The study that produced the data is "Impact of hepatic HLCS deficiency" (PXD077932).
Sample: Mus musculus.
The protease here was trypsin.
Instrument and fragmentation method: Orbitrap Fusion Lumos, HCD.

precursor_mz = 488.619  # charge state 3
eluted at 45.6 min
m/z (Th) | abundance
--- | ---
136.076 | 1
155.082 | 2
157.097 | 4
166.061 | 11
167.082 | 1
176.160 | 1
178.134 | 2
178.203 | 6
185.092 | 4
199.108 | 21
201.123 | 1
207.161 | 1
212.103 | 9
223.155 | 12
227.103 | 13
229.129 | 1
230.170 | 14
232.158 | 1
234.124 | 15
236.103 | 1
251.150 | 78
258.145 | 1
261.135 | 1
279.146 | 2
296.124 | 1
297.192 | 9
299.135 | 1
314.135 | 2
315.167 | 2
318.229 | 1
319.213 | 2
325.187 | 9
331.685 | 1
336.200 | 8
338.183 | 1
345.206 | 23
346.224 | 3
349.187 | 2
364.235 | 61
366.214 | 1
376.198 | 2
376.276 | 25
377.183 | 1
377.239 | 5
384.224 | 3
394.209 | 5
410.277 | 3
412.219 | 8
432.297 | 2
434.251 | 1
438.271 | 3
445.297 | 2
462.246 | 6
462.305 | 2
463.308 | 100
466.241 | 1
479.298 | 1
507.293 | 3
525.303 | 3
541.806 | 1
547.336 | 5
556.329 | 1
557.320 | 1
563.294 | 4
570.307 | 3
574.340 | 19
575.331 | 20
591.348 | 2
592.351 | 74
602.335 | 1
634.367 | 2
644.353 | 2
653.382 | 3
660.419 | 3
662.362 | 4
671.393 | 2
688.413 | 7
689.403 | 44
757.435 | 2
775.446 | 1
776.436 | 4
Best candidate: IHIPGGLSPESK[+229.1629]
Confidence: 99%
Runners-up: none found
Monoisotopic mass: 1462.8347 Da
Share of listed intensity explained: 83%
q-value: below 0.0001
Source protein: Selenocysteine-specific elongation factor (Eefsec, Q9JHW4)
Position in protein: 517-528
Taxon: Mus musculus
Ions assigned: 155.08: int(PG), 157.10: int(SP-CO), 167.08: int(SP-H2O), 185.09: int(SP), 199.11: int(PE-CO), 201.12: int(LS), 212.10: int(PGG), 223.16: a2, 227.10: int(PE), 230.17: cleaved tag, 232.16: y2++, 251.15: b2, 258.15: int(GLS), 296.12: int(SPE-H2O), 314.14: int(SPE), 315.17: int(GGLS), 325.19: int(IPGG), 336.20: y4-H2O++, 345.21: y4++, 346.22: b3-H2O, 364.24: b3, 376.28: y1, 412.22: int(PGGLS), 445.30: y2-H2O, 463.31: y2, 541.81: y9-H2O++, 547.34: a6, 557.32: b6-H2O, 574.34: y3-H2O, 575.33: b6, 592.35: y3, 660.42: a7, 671.39: y4-H2O, 688.41: b7, 689.40: y4, 757.44: b8-H2O, 775.45: b8, 776.44: y5